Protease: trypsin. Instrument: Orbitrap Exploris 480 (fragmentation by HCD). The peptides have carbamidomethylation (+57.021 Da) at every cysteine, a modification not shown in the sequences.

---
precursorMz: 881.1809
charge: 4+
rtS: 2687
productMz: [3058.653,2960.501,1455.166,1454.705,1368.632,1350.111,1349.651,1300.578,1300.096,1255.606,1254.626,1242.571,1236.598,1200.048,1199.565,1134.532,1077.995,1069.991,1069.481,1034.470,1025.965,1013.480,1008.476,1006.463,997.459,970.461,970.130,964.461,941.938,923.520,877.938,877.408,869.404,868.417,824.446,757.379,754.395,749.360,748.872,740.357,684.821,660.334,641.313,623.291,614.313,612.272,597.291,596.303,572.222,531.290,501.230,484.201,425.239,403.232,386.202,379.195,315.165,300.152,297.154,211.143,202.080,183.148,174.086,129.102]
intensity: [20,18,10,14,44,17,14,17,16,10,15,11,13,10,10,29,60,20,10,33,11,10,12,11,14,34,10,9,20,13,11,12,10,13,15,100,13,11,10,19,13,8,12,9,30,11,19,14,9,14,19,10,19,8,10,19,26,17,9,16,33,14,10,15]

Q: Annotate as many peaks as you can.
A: 757.379 [y6], 1077.995 [y18++], 1368.632 [y11], 1034.470 [y17++], 202.080 [b2], 614.313 [b6], 1134.532 [y19++], 315.165 [b3], 1069.991 [y18-NH3++ M+1], 941.938 [y15++], 501.230 [b5], 425.239 [PLVD internal], 740.357 [y6-NH3], 597.291 [b6-NH3], 379.195 [y6++], 1300.096 [y22++], 211.143 [LP internal], 1254.626 [b12], 824.446 [b8], 129.102 [y1-H2O], 531.290 [y4], 1349.651 [y23++], 183.148 [LP-CO internal], 1454.705 [y25++], 596.303 [b6-H2O], 997.459 [y16-NH3++], 684.821 [y11++], 868.417 [y7-NH3], 923.520 [b9], 1236.598 [b12-H2O], 641.313 [PLVDSE internal], 877.408 [y14++], 1025.965 [y17-NH3++], 1242.571 [y21++], 484.201 [b5-NH3], 174.086 [a2], 1069.481 [y18-NH3++], 970.130 [y25+++], 386.202 [y3-NH3], 748.872 [y12++], 297.154 [b3-H2O], 660.334 [y5], 403.232 [y3]

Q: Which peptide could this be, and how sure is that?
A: NSLGELPLVDSELSGQEEQKPEEQQPEQQQK 99%

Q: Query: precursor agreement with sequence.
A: The computed m/z is 881.1774; the error is therefore +4.0 ppm.

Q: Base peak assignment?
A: m/z 757.379 is labelled y6, which refers to the last 6 residues (PEQQQK), charge 1+.